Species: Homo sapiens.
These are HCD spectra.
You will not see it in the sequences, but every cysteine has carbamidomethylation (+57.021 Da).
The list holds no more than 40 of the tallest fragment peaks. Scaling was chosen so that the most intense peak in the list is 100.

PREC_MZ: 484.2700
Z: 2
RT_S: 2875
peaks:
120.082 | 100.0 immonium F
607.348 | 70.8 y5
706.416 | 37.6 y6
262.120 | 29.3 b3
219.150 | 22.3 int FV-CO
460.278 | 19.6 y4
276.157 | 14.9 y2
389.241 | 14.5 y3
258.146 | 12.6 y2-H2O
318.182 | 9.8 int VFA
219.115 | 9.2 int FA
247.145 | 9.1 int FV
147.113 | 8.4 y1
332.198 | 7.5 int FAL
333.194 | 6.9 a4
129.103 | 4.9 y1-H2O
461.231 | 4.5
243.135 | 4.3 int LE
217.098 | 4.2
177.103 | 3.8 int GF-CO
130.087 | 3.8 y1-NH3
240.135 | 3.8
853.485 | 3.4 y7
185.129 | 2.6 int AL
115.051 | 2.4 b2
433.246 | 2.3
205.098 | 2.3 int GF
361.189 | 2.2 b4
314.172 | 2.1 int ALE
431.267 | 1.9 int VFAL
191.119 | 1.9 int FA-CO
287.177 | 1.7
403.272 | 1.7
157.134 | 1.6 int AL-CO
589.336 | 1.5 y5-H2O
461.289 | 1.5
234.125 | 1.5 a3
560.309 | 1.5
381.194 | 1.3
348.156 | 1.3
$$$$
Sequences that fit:
#1 GGFVFALEK	0.99
Modifications: none | Calculated mass: 966.5175 Da | Error: +8.2 ppm | Share of listed intensity explained: 95% | Bond coverage: 7 of 8 | From protein: Betaine--homocysteine S-methyltransferase 1 (BHMT, Q93088) | Position in protein: 27-35 | Organism: Homo sapiens | Order not shown by the fragments: none